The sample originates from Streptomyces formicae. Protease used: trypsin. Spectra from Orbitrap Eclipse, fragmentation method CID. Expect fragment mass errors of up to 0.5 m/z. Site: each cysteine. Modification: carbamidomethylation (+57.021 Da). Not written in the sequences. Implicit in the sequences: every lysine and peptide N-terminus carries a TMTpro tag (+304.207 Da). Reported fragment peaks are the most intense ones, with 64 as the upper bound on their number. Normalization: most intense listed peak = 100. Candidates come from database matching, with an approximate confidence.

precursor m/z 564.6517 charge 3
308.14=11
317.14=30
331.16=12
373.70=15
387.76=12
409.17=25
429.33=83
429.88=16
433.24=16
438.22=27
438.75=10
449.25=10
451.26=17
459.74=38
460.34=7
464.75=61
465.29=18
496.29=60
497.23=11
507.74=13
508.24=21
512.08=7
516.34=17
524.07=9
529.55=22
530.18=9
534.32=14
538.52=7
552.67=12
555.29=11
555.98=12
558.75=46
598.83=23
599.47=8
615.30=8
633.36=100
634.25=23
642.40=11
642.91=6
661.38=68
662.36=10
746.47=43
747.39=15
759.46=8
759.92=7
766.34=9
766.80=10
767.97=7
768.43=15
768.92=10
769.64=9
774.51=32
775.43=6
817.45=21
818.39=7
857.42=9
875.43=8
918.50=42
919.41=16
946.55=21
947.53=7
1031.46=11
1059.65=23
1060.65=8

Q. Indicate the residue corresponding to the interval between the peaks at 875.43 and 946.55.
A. The spacing comes out at 71.12. That corresponds to alanine (A), residue mass 71.04.

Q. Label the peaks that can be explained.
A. {"496.29": "y4", "633.36": "y5 +H", "317.14": "y5^2", "746.47": "y6 +L", "373.70": "y6^2", "817.45": "y7 +A", "918.50": "y8 +T", "459.74": "y8^2", "516.34": "y9^2 +I", "433.24": "b1 +Q", "661.38": "b3 +EV", "774.51": "b4 +I", "875.43": "b5 +T", "946.55": "b6 +A", "1059.65": "b7 +L", "598.83": "b8^2 +H", "642.40": "b9^2 +S", "759.46": "b11^2 +YA", "615.30": "y5-18", "464.75": "b6-18^2", "534.32": "a2", "409.17": "y3 or y7^2", "558.75": "precursor-18^3", "497.23": "y4 isotope", "634.25": "y5 isotope", "662.36": "b3 isotope", "747.39": "y6 isotope", "775.43": "b4 isotope", "818.39": "y7 isotope", "919.41": "y8 isotope", "947.53": "b6 isotope", "1060.65": "b7 isotope"}

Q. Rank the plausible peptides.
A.
  QEVITALHSYAR - confident

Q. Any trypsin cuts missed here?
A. Missed cleavages: none.

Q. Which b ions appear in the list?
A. b1, b3, b4, b5, b6, b7, b8, b9 and b11.

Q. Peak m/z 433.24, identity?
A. m/z 433.24, ion b1, the first residue (Q), charge 1+.

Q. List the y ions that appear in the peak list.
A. y4, y5, y6, y7, y8 and y9.